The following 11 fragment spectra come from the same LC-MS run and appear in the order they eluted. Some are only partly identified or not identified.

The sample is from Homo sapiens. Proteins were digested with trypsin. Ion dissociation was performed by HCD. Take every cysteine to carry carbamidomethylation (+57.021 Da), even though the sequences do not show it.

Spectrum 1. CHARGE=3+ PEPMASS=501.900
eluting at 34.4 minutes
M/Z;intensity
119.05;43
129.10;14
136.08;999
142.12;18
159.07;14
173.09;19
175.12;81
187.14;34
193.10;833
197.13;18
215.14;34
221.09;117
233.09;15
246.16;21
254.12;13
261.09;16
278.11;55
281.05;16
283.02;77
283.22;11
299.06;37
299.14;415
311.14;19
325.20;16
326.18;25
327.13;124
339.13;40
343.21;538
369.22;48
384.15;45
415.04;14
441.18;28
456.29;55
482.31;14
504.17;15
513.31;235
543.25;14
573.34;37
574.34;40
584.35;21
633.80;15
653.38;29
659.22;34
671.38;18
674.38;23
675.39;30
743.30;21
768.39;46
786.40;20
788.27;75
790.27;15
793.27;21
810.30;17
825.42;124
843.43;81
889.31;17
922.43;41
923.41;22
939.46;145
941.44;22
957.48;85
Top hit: GYYYNGDSAGLPAR
Match confidence: 0.99
Modifications: none
Interpreted peaks:
136.08 immonium Y
175.12 y1
193.10 a2
221.09 b2
246.16 y2
278.11 internal YN
299.14 internal YY-CO
325.20 y3-H2O
326.18 y3-NH3
327.13 internal YY
343.21 y3
384.15 b3
441.18 internal YYN
456.29 y4
513.31 y5
584.35 y6
633.80 y12-NH3^2+
653.38 y7-H2O
671.38 y7
768.39 y8-H2O
786.40 y8
825.42 y9-H2O
843.43 y9
939.46 y10-H2O
957.48 y10

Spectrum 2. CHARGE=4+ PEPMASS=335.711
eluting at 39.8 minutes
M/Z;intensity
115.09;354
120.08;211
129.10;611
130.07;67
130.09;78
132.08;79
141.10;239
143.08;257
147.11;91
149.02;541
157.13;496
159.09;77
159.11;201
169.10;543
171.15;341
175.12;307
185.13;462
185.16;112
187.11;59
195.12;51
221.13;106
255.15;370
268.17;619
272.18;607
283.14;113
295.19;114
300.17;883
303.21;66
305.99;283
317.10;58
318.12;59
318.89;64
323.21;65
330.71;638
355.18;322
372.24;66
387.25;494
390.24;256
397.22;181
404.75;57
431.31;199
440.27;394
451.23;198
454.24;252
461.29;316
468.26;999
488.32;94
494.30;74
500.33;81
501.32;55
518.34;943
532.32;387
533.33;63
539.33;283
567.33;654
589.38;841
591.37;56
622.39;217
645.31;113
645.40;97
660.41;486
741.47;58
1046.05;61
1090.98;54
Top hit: WLPAVIAASKRK
Match confidence: 0.99
Modifications: none
Interpreted peaks:
115.09 internal AA-CO
129.10 y1-H2O
130.09 y1-NH3
141.10 internal PA-CO
143.08 internal AA
147.11 y1
157.13 internal IA-CO
159.09 immonium W
169.10 internal PA
185.13 internal IA
268.17 internal PAV
272.18 a2
295.19 y5^2+
300.17 b2
303.21 y2
330.71 y6^2+
372.24 internal SKR
387.25 y7^2+
397.22 b3
431.31 y3
440.27 a4
468.26 b4
500.33 y4-H2O
501.32 y4-NH3
518.34 y4
539.33 a5
567.33 b5
589.38 y5
660.41 y6

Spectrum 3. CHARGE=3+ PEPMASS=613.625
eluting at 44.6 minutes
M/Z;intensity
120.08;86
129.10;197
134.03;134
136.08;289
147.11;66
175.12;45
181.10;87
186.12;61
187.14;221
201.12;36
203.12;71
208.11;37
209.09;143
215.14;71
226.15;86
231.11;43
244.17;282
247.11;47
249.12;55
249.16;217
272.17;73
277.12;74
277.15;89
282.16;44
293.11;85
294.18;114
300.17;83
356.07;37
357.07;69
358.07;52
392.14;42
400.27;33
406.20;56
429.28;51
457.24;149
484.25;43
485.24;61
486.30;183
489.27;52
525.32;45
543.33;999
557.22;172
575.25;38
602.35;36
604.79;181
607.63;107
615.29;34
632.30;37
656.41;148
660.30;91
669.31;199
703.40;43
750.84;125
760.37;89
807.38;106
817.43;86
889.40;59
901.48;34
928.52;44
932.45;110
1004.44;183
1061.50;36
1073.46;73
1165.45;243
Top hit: Q[+0.9840]PLYEFEDCLGGGKPK
Match confidence: 0.50
Could also be: QPLYEFEDCLGGGKPK at M+1 0.40
Deamidation and a 13C precursor both add about 1 Da.
Interpreted peaks (top candidate):
120.08 immonium F
129.10 y1-H2O
136.08 immonium Y
147.11 y1
186.12 internal GK
209.09 b2-H2O
226.15 y2-H2O
244.17 y2
249.12 internal EF-CO
249.16 internal LY-CO
272.17 y6^2+
277.12 internal EF
277.15 internal LY
293.11 internal YE
300.17 internal GGGK
392.14 internal FED
406.20 internal LYE
429.28 y4
485.24 b4-H2O
486.30 y5
543.33 y6
607.63 p-H2O^3+
632.30 b5
656.41 y7
660.30 y12-NH3^2+
1165.45 b9-H2O

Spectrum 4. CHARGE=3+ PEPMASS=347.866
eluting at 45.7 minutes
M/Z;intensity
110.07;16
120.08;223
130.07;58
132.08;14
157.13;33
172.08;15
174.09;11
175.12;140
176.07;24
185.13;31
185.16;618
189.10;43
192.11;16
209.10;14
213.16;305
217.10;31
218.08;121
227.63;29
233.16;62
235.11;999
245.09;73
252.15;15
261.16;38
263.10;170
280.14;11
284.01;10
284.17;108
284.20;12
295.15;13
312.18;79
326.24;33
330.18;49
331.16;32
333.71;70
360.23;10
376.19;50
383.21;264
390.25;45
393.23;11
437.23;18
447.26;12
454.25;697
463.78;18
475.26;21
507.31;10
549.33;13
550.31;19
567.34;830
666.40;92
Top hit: N[+0.9840]FLVLAAHR
Match confidence: 0.99
Modifications: deamidation on N1
Interpreted peaks:
110.07 immonium H
120.08 immonium F
157.13 internal LA-CO
175.12 y1
185.13 internal LA
185.16 internal LV-CO
192.11 y3^2+
209.10 internal AH
213.16 internal LV
227.63 y4^2+
233.16 internal FL-CO
235.11 a2
245.09 b2-H2O
261.16 internal FL
263.10 b2
280.14 internal AAH
284.17 y5^2+
284.20 internal VLA
295.15 y2-NH3
312.18 y2
326.24 internal LVL
333.71 y6^2+
360.23 internal FLV
376.19 b3
383.21 y3
390.25 y7^2+
393.23 internal LAAH
437.23 y4-NH3
447.26 a4
454.25 y4
463.78 y8^2+
475.26 b4
550.31 y5-NH3
567.34 y5
666.40 y6

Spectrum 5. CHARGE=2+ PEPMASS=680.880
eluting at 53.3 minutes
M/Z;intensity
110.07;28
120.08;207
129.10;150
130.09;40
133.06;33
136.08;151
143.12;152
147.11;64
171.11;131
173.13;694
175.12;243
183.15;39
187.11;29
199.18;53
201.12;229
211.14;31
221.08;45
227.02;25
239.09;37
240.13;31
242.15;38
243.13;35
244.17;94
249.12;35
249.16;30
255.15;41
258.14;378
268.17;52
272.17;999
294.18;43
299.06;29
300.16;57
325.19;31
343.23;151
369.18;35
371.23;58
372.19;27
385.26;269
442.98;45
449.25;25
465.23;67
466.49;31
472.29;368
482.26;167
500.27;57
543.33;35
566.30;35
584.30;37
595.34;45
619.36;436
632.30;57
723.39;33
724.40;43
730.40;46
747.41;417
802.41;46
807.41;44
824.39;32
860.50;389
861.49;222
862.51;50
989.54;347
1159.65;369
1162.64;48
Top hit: SIGLELQFSIPR at M+1
Match confidence: 0.90
Modifications: none
Interpreted peaks:
120.08 immonium F
143.12 internal IG-CO
171.11 internal IG
173.13 a2
175.12 y1
183.15 internal IP-CO
201.12 b2
211.14 internal IP
240.13 b3-H2O
242.15 internal LQ
243.13 internal LE
255.15 y2-NH3
258.14 b3
272.17 y2
300.16 internal GLE
343.23 a4
371.23 b4
385.26 y3
472.29 y4
482.26 b5-H2O
500.27 b5
595.34 b6-H2O
619.36 y5
723.39 b7-H2O
724.40 b7-NH3
747.41 y6
860.50 y7
989.54 y8
1159.65 y10

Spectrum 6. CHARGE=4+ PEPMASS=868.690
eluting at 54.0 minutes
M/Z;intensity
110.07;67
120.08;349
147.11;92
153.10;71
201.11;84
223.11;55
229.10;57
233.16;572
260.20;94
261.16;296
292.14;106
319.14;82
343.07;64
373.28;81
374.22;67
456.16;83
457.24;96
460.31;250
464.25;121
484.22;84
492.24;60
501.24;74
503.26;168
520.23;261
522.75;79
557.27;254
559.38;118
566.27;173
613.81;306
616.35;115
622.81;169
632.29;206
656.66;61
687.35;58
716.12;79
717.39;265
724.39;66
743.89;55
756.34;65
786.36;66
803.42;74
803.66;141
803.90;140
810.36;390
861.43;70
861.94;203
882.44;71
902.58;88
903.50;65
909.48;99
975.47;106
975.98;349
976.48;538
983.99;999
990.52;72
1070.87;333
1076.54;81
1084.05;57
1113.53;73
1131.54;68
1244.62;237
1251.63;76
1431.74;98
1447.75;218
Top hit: IFPGVNARGFNMSIPMPGHPVNFSSVTLEQAR at M+1
Match confidence: 0.45
Could also be: IFPGVN[+0.9840]ARGFNMSIPMPGHPVNFSSVTLEQAR 0.25; IFPGVNARGFN[+0.9840]MSIPMPGHPVNFSSVTLEQAR 0.20
Interpreted peaks (top candidate):
110.07 immonium H
120.08 immonium F
201.11 internal PM-CO
229.10 internal PM
233.16 a2
261.16 b2
292.14 internal PGH
319.14 internal GFN
503.26 y4
520.23 internal PMPGH
616.35 y5
687.35 b13-H2O^2+
717.39 y6
724.39 y13^2+
743.89 b14-H2O^2+
861.43 y16-NH3^2+
861.94 y16-NH3^2+ iso1
903.50 y8
983.99 y18^2+
990.52 y9
1070.87 y30^3+
1084.05 y20^2+
1251.63 y11
1447.75 y13

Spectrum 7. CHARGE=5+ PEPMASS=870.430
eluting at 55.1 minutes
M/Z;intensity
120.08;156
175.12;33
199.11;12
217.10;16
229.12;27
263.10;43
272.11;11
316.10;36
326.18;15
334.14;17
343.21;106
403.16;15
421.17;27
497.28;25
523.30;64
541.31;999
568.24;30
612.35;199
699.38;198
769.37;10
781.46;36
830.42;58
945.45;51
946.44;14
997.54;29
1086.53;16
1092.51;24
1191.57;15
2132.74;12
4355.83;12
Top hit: LDEAPKDIKGYYYNGDSAGLPARLTLEFSAFDMSAPTPAR
Match confidence: 0.90
Modifications: none
Interpreted peaks:
120.08 immonium F
175.12 y1
199.11 internal PT
229.12 b2
263.10 internal FD
326.18 y3-NH3
334.14 internal AFD
343.21 y3
421.17 internal SAFD
523.30 y5-H2O
541.31 y5
612.35 y6
699.38 y7
769.37 b7
830.42 y8
945.45 y9
1092.51 y10

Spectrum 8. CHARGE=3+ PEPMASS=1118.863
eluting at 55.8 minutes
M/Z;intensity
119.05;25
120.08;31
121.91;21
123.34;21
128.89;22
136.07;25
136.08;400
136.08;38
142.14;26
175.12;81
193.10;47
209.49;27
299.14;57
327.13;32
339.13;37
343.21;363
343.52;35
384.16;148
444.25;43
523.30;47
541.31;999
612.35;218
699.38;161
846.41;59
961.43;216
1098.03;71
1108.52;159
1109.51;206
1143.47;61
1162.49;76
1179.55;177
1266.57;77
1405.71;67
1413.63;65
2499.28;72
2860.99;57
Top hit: GYYYNGDSAGLPARLTLEFSAFDM[+15.9949]SAPTPAR
Match confidence: 0.90
Modifications: oxidation on M24
Interpreted peaks:
120.08 immonium F
136.08 immonium Y
175.12 y1
193.10 a2
299.14 internal YY-CO
327.13 internal YY
343.21 y3
384.16 b3
444.25 y4
523.30 y5-H2O
541.31 y5
612.35 y6
699.38 y7
846.41 y8
961.43 y9
1108.52 y10
1143.47 b11-H2O
1179.55 y11
1266.57 y12
1413.63 y13

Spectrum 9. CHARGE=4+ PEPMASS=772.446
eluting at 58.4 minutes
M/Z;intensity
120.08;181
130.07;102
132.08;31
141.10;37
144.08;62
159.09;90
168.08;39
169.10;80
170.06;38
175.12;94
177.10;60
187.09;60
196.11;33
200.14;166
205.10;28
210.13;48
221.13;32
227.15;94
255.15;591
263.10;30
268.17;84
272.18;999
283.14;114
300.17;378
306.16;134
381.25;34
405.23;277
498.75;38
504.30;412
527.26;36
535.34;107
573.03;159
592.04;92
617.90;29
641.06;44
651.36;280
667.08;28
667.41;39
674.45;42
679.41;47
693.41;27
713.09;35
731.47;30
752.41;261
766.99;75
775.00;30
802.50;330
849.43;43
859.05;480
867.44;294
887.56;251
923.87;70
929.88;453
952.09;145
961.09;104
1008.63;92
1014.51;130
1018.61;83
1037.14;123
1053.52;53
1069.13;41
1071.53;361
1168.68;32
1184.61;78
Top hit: WLPAVIAASKRKLVINAALGFDTFVVMR
Match confidence: 0.90
Modifications: none
Interpreted peaks:
120.08 immonium F
141.10 internal PA-CO
159.09 immonium W
169.10 internal PA
175.12 y1
177.10 internal GF-CO
205.10 internal GF
263.10 internal FD
268.17 internal PAV
272.18 a2
300.17 b2
306.16 y2
381.25 internal LPAV
405.23 y3
498.75 y8-H2O^2+
504.30 y4
527.26 y9-H2O^2+
651.36 y5
752.41 y6
849.43 y7-H2O
867.44 y7
929.88 y26^3+
952.09 b18^2+
1008.63 b19^2+
1014.51 y8
1037.14 b20^2+
1053.52 y9-H2O
1071.53 y9
1184.61 y10

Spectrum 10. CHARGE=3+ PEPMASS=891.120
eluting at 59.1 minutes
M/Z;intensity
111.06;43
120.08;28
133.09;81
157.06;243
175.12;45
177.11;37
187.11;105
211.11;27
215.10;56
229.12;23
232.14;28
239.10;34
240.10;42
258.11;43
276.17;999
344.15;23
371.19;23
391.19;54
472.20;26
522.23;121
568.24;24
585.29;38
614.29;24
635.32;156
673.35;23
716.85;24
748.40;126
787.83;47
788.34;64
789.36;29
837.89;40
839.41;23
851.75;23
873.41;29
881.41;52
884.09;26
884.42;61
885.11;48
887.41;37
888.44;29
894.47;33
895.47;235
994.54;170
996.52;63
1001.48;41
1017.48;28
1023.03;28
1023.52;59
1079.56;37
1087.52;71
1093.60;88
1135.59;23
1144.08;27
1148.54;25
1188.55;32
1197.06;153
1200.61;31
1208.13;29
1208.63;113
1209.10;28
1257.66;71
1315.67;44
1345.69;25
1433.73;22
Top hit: [+42.0106]-DVEQLEQLIESHDVVFLLMDTR
Match confidence: 0.90
Modifications: acetylation on the N-terminus
Interpreted peaks:
120.08 immonium F
175.12 y1
187.11 internal DV-CO
215.10 internal DV
229.12 a2
239.10 b2-H2O
240.10 internal EQ-H2O
258.11 internal EQ
276.17 y2
371.19 internal EQL
391.19 y3
522.23 y4
635.32 y5
673.35 y11^2+
748.40 y6
839.41 b14^2+
885.11 p-H2O^3+
894.47 y15^2+
895.47 y7
994.54 y8
1023.03 y17^2+
1023.52 y17^2+ iso1
1079.56 y18^2+
1093.60 y9
1208.13 y20^2+
1208.63 y10
1257.66 y21^2+
1345.69 y11

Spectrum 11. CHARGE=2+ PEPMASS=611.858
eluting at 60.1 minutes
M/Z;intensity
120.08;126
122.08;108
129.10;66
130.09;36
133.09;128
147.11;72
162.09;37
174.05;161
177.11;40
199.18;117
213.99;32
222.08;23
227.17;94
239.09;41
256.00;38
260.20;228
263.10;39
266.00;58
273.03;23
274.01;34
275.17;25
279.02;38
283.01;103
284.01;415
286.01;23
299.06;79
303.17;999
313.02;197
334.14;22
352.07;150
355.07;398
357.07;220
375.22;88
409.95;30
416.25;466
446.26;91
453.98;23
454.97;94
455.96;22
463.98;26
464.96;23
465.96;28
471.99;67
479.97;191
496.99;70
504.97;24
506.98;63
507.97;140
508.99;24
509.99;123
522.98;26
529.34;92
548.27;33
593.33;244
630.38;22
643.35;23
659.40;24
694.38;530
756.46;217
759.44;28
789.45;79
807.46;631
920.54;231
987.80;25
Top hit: [+42.0106]-FLLLTFADLK
Match confidence: 0.99
Modifications: acetylation on the N-terminus
Interpreted peaks:
120.08 immonium F
129.10 y1-H2O
130.09 y1-NH3
147.11 y1
162.09 a1
199.18 internal LL-CO
227.17 internal LL
260.20 y2
275.17 a2
303.17 b2
334.14 internal FAD
375.22 y3
416.25 b3
446.26 y4
529.34 b4
593.33 y5
630.38 b5
694.38 y6
759.44 b6-H2O
789.45 y7-H2O
807.46 y7
920.54 y8